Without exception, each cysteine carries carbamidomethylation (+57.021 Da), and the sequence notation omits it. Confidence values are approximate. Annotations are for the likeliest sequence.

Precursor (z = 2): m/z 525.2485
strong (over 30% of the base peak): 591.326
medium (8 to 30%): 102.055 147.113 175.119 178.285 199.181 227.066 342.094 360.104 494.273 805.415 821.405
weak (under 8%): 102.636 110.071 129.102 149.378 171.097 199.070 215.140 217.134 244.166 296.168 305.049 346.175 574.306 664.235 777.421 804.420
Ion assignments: y1 +R (175.119), y4 +FTA (494.273), y5 +P (591.326), y5++ (296.168), y7 +DV (805.415), b3 +EDD (360.104), b2-H2O (227.066), b3-H2O (342.094), a1 (102.055), internal PFT (346.175)
Proposed peptide: EDDVPFTAR
ID confidence: 99%
Mass error: -0.1 ppm | Share of listed intensity explained: 60% | Bond coverage: 5 of 8 | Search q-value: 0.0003 | Protein match: GATOR1 complex protein NPRL3 (NPRL3, Q12980) | Position in protein: 425-433 | Observed mass: 1048.482 Da | Residues whose order the peaks leave open: E1-D2, F6-A8

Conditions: This sample is of Homo sapiens origin. Conditions of this sample: strain: OSU-CLL; material: cells; treatment: alkyne-tagged analog 19; time: 2 h; extract: click-chemistry biotin azide streptavidin pull-down, tryptic digest. The protease here was trypsin. The mass spectrometer used was Orbitrap Fusion Lumos, with HCD as the fragmentation method.